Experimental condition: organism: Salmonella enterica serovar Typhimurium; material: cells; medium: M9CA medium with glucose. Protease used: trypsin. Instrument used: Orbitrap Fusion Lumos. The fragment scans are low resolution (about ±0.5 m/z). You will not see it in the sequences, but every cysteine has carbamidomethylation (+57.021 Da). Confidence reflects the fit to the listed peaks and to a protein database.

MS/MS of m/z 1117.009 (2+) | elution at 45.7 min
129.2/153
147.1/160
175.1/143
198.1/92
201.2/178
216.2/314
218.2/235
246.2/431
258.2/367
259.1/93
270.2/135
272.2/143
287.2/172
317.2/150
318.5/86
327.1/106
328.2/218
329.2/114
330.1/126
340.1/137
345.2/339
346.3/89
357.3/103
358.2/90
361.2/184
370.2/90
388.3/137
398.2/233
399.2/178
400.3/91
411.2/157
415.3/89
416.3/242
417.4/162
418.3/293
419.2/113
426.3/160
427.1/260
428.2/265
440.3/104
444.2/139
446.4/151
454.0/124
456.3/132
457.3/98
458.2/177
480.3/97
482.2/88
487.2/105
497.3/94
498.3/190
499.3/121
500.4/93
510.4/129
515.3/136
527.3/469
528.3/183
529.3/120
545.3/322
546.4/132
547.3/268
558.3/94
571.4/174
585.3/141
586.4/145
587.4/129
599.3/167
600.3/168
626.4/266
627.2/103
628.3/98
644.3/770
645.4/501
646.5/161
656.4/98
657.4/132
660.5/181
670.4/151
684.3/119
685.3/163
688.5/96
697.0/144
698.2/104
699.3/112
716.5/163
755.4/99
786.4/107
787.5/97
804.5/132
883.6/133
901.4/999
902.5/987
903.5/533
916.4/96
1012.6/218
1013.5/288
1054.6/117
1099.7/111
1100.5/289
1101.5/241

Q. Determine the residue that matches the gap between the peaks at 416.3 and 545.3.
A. Gap 129.0: glutamate (E), residue mass 129.0.

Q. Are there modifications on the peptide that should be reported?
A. Yes. To report: oxidation on M10.

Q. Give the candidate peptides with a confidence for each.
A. EASQEVAAEM(ox)AAQPCPTEVAK - near certain, 99%

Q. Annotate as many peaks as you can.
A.
147.1  y1
201.2  b2
218.2  y2
270.2  b3-H2O
317.2  y3
398.2  b4-H2O
416.3  b4
428.2  y4-H2O
446.4  y4
527.3  b5-H2O
545.3  b5
546.4  b5 iso1
547.3  y5
626.4  y6-H2O or b6-H2O
644.3  y6 or b6
804.5  y7
901.4  y8
1100.5  y10
1101.5  y10 iso1

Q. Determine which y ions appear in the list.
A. y1, y2, y3, y4, y5, y7, y8 and y10.

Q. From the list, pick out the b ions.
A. b2, b4 and b5.